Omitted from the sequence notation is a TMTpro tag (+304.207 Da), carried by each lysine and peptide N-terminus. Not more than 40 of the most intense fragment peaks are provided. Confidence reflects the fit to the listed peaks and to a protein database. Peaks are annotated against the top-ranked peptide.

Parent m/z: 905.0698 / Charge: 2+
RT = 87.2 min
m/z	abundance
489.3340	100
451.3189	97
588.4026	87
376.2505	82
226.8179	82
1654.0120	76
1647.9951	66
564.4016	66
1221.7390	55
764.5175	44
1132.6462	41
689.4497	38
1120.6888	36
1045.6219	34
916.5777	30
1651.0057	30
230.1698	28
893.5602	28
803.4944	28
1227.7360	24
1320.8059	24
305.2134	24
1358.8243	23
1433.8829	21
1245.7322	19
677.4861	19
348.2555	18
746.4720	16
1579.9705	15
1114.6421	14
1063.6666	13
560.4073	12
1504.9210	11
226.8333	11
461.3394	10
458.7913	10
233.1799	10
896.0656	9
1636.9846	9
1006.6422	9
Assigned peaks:
451.32	y1+ +K
564.40	y2+ +L
677.49	y3+ +I
764.52	y4+ +S
893.56	y5+ +E
1006.64	y6+ +L
1063.67	y7+ +G
1120.69	y8+ +G
1221.74	y9+ +T
1320.81	y10+ +V
1433.88	y11+ +L
376.25	b1+ +A
489.33	b2+ +L
588.40	b3+ +V
689.45	b4+ +T
746.47	b5+ +G
803.49	b6+ +G
916.58	b7+ +L
1045.62	b8+ +E
1132.65	b9+ +S
1245.73	b10+ +I
1358.82	b11+ +L
1114.64	b9-H2O+
1227.74	b10-H2O+
348.26	a1+
461.34	a2+
560.41	a3+
896.07	p-H2O++
305.21	tag ion
Top hit: ALVTGGLESILK 0.80; else ALVTGGLESLLK 0.15

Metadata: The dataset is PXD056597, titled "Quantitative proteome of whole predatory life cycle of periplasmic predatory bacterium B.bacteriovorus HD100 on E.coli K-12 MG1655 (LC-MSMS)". Taxonomy: Bdellovibrio bacteriovorus HD100. Experimental condition: strain: HD100 and K-12 MG1655; material: cell pellet; genotype: wild type; medium: Ca/HEPES buffer. Protease: trypsin. Instrument for these spectra: Orbitrap Fusion Lumos.